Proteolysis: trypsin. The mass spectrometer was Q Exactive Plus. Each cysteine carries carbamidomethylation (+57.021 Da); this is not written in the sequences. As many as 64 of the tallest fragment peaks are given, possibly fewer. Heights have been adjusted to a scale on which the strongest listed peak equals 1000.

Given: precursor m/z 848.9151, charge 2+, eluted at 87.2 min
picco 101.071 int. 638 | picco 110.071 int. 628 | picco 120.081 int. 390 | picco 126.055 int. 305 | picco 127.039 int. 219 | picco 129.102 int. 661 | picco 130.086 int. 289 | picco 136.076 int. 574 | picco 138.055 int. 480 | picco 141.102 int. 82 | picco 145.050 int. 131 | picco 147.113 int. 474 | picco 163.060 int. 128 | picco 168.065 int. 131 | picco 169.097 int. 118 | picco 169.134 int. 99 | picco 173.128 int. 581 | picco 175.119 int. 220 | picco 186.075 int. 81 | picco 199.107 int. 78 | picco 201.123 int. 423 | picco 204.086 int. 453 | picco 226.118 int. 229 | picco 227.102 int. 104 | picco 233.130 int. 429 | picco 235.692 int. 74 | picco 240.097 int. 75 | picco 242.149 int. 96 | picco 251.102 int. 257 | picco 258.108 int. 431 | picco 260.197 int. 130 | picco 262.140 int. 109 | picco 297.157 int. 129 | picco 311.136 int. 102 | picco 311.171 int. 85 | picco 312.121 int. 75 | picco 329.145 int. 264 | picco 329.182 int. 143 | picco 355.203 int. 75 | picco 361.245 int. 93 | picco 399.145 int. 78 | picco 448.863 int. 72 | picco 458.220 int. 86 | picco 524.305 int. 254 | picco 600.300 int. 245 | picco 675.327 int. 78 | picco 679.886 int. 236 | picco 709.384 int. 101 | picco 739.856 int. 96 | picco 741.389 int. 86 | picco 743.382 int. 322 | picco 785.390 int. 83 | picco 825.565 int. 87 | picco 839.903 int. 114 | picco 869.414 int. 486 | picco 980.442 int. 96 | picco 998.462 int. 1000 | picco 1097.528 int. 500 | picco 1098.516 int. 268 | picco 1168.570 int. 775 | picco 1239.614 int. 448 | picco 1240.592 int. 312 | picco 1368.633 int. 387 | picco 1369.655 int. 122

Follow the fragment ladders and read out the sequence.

The precursor ion at m/z 848.9151 carries charge 2+, so its neutral mass is 1695.816 Da.

y ladder from the C-terminus, baseline water + proton = 19.018:
y1 147.113: +128.095 = K
y2 260.197: +113.084 = L/I
y3 361.245: +101.048 = T
y4 524.305: +163.060 = Y
y6 709.384: +185.079 = tentatively A + N, or G + Q, order unknown
y7 869.414: +160.030 = C(+57.02)
y8 998.462: +129.048 = E
y9 1097.528: +99.066 = V
y10 1168.570: +71.042 = A
y11 1239.614: +71.044 = A
Gap between the last y ion and the whole peptide (MH+): 457.21 = an unresolved gap

b ladder (N-terminus first), start = proton (1.007):
b2 201.123: +200.116 = tentatively L/I + S, or T + V, order unknown
b3 329.182: +128.059 = Q
b4 458.220: +129.038 = E
b6 600.300: +142.080 = a mass that would fit A + A

Putting the steps together: <gap 200.116>QEAAVEC<gap 185.079>YTLK. This is not a full sequence. L stands for leucine or isoleucine, which have the same mass.

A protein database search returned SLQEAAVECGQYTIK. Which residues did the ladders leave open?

200.116 Da is SL, whose residues add up to 200.116.
185.079 Da is GQ, whose residues add up to 185.080.
The whole peptide comes to 1695.814 Da, against 1695.816 measured.

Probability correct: 99%
Fragment annotation:
101.071 imm. Q
129.102 y1-H2O
130.086 y1-NH3
136.076 imm. Y
147.113 y1
173.128 a2
201.123 b2
240.097 internal QE-H2O
242.149 internal LQ
258.108 internal QE
260.197 y2
311.136 internal QEA-H2O
311.171 b3-H2O
329.145 internal QEA
329.182 b3
361.245 y3
458.220 b4
524.305 y4
600.300 b6
709.384 y6
739.856 y13-H2O²⁺
839.903 precursor-H2O²⁺
869.414 y7
980.442 y8-H2O
998.462 y8
1097.528 y9
1168.570 y10
1239.614 y11
1368.633 y12